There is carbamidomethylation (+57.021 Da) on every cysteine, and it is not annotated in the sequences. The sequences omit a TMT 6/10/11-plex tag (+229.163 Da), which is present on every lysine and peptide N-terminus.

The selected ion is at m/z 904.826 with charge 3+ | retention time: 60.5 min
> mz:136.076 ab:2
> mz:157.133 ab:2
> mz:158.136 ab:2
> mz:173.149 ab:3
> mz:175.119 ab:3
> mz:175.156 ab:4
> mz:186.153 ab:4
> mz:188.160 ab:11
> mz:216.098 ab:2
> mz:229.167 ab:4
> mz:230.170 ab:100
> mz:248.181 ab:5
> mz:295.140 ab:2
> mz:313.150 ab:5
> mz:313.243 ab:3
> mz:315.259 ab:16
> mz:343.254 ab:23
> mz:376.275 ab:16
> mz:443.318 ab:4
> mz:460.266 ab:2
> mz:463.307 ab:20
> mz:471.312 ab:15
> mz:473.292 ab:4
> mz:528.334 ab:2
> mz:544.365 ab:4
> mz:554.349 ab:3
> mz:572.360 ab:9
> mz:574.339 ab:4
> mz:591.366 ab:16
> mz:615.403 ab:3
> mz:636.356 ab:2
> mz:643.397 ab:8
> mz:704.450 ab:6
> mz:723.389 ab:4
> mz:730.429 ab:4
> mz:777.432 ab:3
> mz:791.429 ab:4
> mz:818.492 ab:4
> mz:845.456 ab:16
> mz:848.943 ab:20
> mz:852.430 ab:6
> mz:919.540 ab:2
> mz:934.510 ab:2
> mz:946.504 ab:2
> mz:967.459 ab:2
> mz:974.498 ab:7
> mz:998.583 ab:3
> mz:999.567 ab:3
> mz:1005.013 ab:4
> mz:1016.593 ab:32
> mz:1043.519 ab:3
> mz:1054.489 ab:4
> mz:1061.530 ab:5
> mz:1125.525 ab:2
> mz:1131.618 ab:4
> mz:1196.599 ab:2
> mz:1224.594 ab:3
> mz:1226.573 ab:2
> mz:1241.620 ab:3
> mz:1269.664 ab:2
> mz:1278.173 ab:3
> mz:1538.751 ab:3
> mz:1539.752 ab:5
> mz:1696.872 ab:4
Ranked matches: {"LQTASDESYKDPTNIQSK": "99%"}
Mods: only the fixed ones
Share of listed intensity explained: 82%
Cleavages seen: 17 of 17
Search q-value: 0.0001
Protein: Spectrin alpha chain, non-erythrocytic 1 (Sptan1, P16546)
Taxon: Mus musculus
Order not fixed by the main ion series: none
Peak annotations: immonium Y = 136.08 | internal-TN = 216.10 | whole tag = 230.17 | internal-PTN-H2O = 295.14 | internal-PTN = 313.15 | a1 = 315.26 | b1 = 343.25 | y1 = 376.28 | a2 = 443.32 | y2 = 463.31 | b2 = 471.31 | internal-KD = 473.29 | a3 = 544.37 | b3-H2O = 554.35 | b3 = 572.36 | y3-NH3 = 574.34 | y3 = 591.37 | a4 = 615.40 | internal-YKD = 636.36 | b4 = 643.40 | y4 = 704.45 | internal-SYKD = 723.39 | b5 = 730.43 | b10 2+ = 791.43 | y5 = 818.49 | b6 = 845.46 | b11 2+ = 848.94 | y6 = 919.54 | y12 2+ = 934.51 | a7 = 946.50 | b7 = 974.50 | y7-H2O = 998.58 | y7-NH3 = 999.57 | b14 2+ = 1005.01 | y7 = 1016.59 | b8-H2O = 1043.52 | b8 = 1061.53 | y8 = 1131.62 | a9 = 1196.60 | b9 = 1224.59 | b11 = 1696.87

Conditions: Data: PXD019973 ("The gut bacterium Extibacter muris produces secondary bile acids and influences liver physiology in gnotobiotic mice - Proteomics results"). Sample origin: Mus musculus. Cleavage enzyme: trypsin. Spectrometer: Q Exactive HF.